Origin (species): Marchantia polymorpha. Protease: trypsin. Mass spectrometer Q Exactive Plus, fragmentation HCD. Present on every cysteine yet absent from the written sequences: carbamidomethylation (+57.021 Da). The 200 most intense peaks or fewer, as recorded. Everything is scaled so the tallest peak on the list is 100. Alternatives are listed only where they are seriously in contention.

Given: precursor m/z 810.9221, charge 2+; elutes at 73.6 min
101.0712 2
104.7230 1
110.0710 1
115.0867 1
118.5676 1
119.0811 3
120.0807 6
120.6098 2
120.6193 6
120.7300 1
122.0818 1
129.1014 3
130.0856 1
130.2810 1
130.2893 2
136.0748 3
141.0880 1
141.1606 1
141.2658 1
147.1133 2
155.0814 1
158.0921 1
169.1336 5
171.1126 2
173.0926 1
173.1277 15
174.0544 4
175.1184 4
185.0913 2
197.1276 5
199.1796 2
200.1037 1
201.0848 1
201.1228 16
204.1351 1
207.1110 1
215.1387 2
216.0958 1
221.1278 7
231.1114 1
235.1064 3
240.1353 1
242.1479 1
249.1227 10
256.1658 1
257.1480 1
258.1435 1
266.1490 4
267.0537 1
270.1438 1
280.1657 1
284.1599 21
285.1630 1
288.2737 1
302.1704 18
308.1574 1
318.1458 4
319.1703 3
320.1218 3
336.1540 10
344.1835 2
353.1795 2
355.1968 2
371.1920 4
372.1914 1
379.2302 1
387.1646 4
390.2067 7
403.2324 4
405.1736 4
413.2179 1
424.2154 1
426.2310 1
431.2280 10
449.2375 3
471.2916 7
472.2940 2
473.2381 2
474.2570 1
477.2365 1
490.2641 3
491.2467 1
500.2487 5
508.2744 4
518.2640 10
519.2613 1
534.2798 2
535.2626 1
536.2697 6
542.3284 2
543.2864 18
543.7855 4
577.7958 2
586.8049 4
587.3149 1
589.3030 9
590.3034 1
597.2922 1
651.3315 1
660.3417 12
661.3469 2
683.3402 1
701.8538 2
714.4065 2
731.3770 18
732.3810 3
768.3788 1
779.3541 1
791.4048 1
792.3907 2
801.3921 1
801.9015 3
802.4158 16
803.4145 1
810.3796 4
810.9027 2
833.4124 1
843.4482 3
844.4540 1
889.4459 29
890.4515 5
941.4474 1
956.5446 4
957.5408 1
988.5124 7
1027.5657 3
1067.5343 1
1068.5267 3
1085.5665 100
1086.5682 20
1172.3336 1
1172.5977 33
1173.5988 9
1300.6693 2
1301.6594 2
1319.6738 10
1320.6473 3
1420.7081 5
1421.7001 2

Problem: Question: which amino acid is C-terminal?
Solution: R, that is, arginine.

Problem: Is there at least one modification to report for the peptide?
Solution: Negative.

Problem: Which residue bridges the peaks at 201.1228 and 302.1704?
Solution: The observed gap, 101.0476, agrees with the residue mass of threonine (T), 101.0477.

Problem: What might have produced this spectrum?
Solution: SITFSPVSAAAAQAGSR (99%)

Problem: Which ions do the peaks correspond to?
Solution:
| m/z | ion |
|---|---|
| 1085.5665 | y12 |
| 1172.5977 | y13 |
| 889.4459 | y10 |
| 284.1599 | b3-18 |
| 1086.5682 | y12 13C |
| 543.2864 | y12^2 |
| 302.1704 | b3 |
| 731.3770 | y8 |
| 201.1228 | b2 |
| 802.4158 | y9 |
| 173.1277 | a2 |
| 660.3417 | y7 |
| 518.2640 | y5 |
| 431.2280 | b4-18 |
| 249.1227 | internal TF |
| 1319.6738 | y14 |
| 336.1540 | internal TFS |
| 1173.5988 | y13 13C |
| 589.3030 | y6 |
| 988.5124 | y11 |
| 221.1278 | internal TF-28 |
| 390.2067 | y4 |
| 536.2697 | b5 |
| 120.0807 | Imm-F |
| 1420.7081 | y15 |
| 197.1276 | internal PV |
| 890.4515 | y10 13C |
| 169.1336 | internal PV-28 |
| 586.8049 | y13^2 |
| 175.1184 | y1 |
| 318.1458 | internal TFS-18 |
| 543.7855 | y12^2 13C |
| 508.2744 | a5 |
| 371.1920 | internal SPVS |
| 319.1703 | y3 |
| 449.2375 | b4 |
| 235.1064 | internal FS |
| 732.3810 | y8 13C |
| 185.0913 | internal SP |
| 215.1387 | internal IT |
| 577.7958 | y13-18^2 |
| 1301.6594 | y14-18 |
| 661.3469 | y7 13C |
| 701.8538 | y15-18^2 |
| 101.0712 | Imm-Q |
| 355.1968 | internal PVSA |
| 1421.7001 | y15 13C |
| 534.2798 | y12-18^2 |
| 651.3315 | y14-18^2 |
| 158.0921 | y1-17 |
| 803.4145 | y9 13C |
| 372.1914 | internal SPVS 13C |
| 207.1110 | internal FS-28 |
| 258.1435 | internal VSA |
| 426.2310 | internal PVSAA |
| 285.1630 | b3-18 13C |
| 231.1114 | internal TF-18 |
| 590.3034 | y6 13C |
| 200.1037 | internal AQ |
| 216.0958 | internal AGS |
| 240.1353 | internal VSA-18 |

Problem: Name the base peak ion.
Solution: You are looking at y12 at m/z 1085.5665, which corresponds to the last 12 residues (PVSAAAAQAGSR), charge 1+.

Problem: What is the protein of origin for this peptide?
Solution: SM/Sec1-family protein (AXG93_3960s1440, A0A176VIM0), residues 597 to 613; the same sequence is also encoded elsewhere (other genes: 1).

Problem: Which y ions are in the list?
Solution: y1, y3, y4, y5, y6, y7, y8, y9, y10, y11, y12, y13, y14 and y15.